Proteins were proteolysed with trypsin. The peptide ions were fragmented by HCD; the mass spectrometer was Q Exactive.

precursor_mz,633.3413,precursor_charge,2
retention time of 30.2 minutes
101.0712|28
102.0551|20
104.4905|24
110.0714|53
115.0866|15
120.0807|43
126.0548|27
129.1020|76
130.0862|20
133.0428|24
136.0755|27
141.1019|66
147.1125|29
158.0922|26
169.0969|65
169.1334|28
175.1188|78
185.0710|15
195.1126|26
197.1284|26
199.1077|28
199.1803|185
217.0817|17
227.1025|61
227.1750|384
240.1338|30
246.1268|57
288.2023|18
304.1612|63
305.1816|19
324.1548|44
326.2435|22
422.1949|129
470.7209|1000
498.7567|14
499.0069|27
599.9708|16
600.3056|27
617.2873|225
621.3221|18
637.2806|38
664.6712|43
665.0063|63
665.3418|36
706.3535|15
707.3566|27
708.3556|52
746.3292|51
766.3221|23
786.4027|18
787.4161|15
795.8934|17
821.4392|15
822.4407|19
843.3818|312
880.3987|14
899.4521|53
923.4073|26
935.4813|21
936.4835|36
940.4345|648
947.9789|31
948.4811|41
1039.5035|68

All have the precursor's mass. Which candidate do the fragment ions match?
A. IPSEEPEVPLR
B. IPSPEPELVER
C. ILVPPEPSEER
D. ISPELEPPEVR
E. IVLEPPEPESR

Which one? C, ILVPPEPSEER. b and y ions with a match: 2 for A, 3 for B, 11 for C, 1 for D and 5 for E.

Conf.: 99%
Peak annotations: [(175.12, "y1 +R"), (304.16, "y2 +E"), (617.29, "y5 +PSE"), (746.33, "y6 +E"), (843.38, "y7 +P"), (422.19, "y7 2+"), (940.43, "y8 +P"), (470.72, "y8 2+"), (1039.50, "y9 +V"), (227.18, "b2 +IL"), (326.24, "b3 +V"), (158.09, "y1-NH3"), (923.41, "y8-NH3"), (199.18, "a2"), (169.13, "int(VP-CO)"), (195.11, "int(PP)"), (197.13, "int(VP)"), (199.11, "int(PE-CO)"), (217.08, "int(SE)"), (227.10, "int(PE)"), (324.15, "int(PPE)"), (637.28, "int(PPEPSE)"), (102.06, "immonium E")]